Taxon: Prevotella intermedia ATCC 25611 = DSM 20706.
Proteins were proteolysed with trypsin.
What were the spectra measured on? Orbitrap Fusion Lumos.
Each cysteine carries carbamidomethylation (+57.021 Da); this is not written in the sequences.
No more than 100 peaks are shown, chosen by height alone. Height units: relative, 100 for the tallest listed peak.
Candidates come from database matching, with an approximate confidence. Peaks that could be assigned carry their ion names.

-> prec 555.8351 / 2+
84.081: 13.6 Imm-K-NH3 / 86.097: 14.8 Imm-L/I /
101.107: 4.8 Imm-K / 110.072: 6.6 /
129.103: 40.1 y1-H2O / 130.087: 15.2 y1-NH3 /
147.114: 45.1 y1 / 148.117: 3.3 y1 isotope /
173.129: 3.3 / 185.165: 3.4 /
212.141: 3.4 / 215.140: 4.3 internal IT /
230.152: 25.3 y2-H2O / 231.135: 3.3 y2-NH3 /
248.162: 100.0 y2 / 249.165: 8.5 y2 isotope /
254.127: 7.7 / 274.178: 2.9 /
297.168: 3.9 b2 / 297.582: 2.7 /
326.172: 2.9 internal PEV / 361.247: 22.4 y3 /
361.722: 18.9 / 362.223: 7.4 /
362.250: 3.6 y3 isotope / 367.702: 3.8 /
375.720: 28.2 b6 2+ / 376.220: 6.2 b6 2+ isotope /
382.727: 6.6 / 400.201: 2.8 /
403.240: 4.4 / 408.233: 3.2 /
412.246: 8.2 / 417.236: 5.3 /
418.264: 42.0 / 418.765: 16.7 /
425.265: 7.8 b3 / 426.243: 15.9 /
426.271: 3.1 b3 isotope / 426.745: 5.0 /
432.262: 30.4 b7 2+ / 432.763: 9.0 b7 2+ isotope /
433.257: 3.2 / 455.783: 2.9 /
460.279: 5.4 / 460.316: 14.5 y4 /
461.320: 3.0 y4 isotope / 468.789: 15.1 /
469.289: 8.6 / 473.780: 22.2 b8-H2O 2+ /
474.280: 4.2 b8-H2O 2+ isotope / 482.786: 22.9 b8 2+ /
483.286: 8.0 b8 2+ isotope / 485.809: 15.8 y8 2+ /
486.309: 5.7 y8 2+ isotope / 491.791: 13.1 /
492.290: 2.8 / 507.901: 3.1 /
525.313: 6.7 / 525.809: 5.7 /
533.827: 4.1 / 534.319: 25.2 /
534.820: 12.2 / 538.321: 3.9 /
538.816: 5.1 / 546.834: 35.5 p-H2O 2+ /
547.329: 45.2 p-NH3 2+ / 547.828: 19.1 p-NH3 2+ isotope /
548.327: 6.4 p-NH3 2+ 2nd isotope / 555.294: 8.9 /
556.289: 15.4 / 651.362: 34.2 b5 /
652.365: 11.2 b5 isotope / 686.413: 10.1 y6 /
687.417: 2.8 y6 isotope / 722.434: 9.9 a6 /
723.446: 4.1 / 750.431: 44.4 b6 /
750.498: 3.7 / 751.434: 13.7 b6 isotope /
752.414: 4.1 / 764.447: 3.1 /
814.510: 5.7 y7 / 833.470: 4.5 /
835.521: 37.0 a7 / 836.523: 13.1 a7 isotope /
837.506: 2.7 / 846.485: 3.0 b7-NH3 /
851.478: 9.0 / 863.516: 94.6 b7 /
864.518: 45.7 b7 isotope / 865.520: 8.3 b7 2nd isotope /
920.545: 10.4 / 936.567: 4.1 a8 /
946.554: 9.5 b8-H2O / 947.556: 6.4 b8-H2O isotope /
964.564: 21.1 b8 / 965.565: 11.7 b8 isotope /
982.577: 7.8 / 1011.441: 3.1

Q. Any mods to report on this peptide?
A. Yes, it carries an acetaldehyde adduct on the N-terminus.

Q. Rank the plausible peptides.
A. (+26)-NRKPEVITK [probable, 85%] / other [unlikely, 15%]

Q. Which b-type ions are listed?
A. b2, b3, b5, b6, b7 and b8.

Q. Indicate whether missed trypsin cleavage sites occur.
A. 1, after R2.

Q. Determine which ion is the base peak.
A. The peak at m/z 248.162 is assigned to y2, which represents the last 2 residues (TK), charge 1+.